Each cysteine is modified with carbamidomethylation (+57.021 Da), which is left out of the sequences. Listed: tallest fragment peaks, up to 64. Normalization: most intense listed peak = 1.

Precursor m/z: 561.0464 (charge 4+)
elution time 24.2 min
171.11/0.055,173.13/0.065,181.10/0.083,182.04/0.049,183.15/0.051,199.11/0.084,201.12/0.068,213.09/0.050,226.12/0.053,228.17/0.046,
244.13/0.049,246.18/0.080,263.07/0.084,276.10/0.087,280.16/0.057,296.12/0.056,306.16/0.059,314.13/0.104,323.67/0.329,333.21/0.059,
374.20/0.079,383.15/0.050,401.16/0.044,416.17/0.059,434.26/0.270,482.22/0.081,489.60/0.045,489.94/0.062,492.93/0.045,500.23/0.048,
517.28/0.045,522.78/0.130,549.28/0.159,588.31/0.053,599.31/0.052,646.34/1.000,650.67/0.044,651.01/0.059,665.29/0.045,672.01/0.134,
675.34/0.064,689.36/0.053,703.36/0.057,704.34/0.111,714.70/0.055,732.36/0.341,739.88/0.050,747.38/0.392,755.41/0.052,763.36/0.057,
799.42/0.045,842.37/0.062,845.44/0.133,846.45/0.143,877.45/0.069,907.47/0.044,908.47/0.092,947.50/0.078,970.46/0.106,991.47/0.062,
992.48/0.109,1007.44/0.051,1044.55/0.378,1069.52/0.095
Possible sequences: {"VKDM[+15.9949]IEHSLKPTVTPDTSVK": "99%"}
PTMs: oxidation on M4; Monoisotopic mass: 2240.1722 Da; Matched intensity: 70%; Bond coverage: 13 of 19; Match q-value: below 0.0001; Source protein: KpsF/GutQ family protein (Fjoh_0282, A5FNA5); Position in protein: 201-220; Protein's organism: Flavobacterium johnsoniae; Measured neutral mass: 2240.156 Da
Assigned peaks: 171.11 = int. PT-CO | 173.13 = int. SL-CO | 181.10 = int. PT-H2O | 199.11 = int. PT | 201.12 = int. SL | 213.09 = int. PD | 228.17 = b2 | 244.13 = int. KD | 246.18 = y2 | 263.07 = int. DM[+15.9949] | 296.12 = int. TPD-H2O | 314.13 = int. TPD | 323.67 = y6^2 | 333.21 = y3 | 374.20 = y7^2 | 401.16 = int. PDTS | 434.26 = y4 | 500.23 = int. PDTSV | 522.78 = y10^2 | 549.28 = y5 | 599.31 = b10^2 | 646.34 = y6 | 672.01 = y18^3 | 689.36 = b12-H2O^2 | 714.70 = y19^3 | 732.36 = b6 | 747.38 = y7 | 755.41 = y14^2 | 846.45 = y8 | 947.50 = y9 | 1044.55 = y10 | 1069.52 = b9
Likely interfering peptide: AGM[+15.9949]LGSIDANR [z=2] - 276.10 = b3 | 675.34 = y6 | 845.44 = y8 | 992.48 = y9

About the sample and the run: Material from Flavobacterium johnsoniae UW101 was analysed. The sample: strain: UW101; material: soluble fraction; extract: SDS-PAGE gel bands, trypsin digest. Proteolysis: trypsin. MS used: Orbitrap Fusion Lumos.